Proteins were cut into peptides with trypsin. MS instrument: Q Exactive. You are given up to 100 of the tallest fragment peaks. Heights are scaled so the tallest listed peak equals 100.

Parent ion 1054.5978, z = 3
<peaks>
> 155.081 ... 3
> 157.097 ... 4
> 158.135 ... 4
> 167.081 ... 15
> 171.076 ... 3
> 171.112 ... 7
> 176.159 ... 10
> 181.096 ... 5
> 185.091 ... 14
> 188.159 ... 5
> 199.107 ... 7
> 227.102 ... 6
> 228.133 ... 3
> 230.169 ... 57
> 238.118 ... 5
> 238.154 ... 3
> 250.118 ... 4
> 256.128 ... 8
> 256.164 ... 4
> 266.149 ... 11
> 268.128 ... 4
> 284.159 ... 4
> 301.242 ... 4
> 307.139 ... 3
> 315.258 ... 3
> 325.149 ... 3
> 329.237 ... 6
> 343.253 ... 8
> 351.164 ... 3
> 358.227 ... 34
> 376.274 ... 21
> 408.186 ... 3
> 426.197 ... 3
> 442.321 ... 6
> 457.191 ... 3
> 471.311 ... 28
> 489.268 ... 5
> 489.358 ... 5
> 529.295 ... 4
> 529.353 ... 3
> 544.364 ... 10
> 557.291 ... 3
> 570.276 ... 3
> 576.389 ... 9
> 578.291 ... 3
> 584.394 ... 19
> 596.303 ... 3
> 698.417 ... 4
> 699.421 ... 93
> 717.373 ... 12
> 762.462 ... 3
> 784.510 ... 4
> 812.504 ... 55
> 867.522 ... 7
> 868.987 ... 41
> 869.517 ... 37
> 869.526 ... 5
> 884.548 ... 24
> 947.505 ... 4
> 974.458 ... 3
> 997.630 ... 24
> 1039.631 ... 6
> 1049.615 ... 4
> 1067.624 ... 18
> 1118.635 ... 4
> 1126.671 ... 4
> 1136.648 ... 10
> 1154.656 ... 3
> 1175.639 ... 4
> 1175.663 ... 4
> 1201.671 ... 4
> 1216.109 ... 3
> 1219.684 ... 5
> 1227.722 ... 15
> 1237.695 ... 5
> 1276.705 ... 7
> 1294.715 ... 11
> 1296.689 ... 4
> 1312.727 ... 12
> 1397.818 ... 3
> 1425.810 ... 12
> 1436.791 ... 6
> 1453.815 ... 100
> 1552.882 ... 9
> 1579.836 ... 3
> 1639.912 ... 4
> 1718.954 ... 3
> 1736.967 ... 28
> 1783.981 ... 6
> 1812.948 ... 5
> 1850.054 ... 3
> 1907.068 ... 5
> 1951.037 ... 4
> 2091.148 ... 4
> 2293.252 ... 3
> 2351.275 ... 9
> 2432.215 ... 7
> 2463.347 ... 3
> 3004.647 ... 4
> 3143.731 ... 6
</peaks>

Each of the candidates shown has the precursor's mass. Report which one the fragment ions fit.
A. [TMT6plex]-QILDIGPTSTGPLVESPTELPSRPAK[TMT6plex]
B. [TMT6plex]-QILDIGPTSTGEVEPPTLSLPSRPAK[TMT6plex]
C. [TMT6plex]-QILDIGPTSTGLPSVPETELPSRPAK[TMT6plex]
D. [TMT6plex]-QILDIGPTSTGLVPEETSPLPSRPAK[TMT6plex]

[TMT6plex]-QILDIGPTSTGLPSVPETELPSRPAK[TMT6plex], labeled C. Matching the b and y ions to the spectrum gives 21 for A, 19 for B, 26 for C and 21 for D.

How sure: near certain
Annotated peaks:
155.081 internal GP
157.097 internal PS-CO
167.081 internal PS-H2O
171.112 internal IG
181.096 internal PT-H2O
185.091 internal PS
199.107 internal PT
227.102 internal PE
230.169 intact tag
238.118 internal GPT-H2O
256.128 internal GPT
266.149 internal PSV-H2O
284.159 internal PSV
358.227 b1
376.274 y1
457.191 internal PETE
471.311 b2
544.364 y3
557.291 internal PTSTGL
570.276 internal PETEL
584.394 b3
699.421 b4
784.510 a5
812.504 b5
867.522 y6-NH3
868.987 y14^2
869.526 b6
884.548 y6
997.630 y7
1039.631 a8
1049.615 b8-H2O
1067.624 b8
1126.671 y8
1136.648 b9-H2O
1154.656 b9
1175.639 y21^2
1227.722 y9
1237.695 b10-H2O
1294.715 b11-H2O
1312.727 b11
1397.818 a12
1425.810 b12
1436.791 y11-NH3
1453.815 y11
1552.882 y12
1639.912 y13
1718.954 y14-H2O
1736.967 y14
1850.054 y15
1907.068 y16
2293.252 y20
2463.347 y22